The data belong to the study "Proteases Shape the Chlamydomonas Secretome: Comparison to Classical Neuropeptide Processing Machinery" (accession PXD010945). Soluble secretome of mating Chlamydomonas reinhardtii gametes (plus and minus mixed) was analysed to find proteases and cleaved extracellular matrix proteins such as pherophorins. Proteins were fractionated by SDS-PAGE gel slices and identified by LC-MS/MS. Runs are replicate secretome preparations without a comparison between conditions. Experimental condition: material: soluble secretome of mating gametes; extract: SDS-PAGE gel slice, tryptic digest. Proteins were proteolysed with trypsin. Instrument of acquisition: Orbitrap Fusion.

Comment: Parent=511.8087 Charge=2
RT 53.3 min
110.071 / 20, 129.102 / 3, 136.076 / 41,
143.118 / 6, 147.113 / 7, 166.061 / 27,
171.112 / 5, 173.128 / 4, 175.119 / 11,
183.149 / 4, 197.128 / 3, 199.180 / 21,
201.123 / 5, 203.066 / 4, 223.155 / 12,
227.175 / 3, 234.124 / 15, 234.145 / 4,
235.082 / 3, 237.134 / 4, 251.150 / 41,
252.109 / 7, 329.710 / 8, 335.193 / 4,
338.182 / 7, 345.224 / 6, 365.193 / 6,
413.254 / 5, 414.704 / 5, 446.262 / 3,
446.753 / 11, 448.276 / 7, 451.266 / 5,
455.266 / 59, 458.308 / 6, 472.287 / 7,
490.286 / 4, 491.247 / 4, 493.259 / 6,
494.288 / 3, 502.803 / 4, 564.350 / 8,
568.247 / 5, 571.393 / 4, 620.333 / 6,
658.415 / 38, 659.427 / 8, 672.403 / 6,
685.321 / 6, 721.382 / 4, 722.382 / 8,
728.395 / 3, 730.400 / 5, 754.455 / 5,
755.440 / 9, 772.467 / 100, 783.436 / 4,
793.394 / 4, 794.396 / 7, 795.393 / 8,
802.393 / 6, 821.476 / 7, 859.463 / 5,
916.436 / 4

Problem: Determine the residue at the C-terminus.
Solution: Arginine (R).

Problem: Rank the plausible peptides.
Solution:
1. IHNSIIGIR (0.99)

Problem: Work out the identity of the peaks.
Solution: 110.071 (imm(H)); 143.118 (internal-IG-CO); 171.112 (internal-IG); 173.128 (internal-SI-CO); 175.119 (y1); 199.180 (internal-II-CO); 201.123 (internal-SI); 223.155 (a2); 227.175 (internal-II); 251.150 (b2); 252.109 (internal-HN); 345.224 (y3); 365.193 (b3); 446.262 (y8-H2O++); 446.753 (y8-NH3++); 455.266 (y8++); 458.308 (y4); 502.803 (prec-H2O++); 571.393 (y5); 754.455 (y7-H2O); 755.440 (y7-NH3); 772.467 (y7)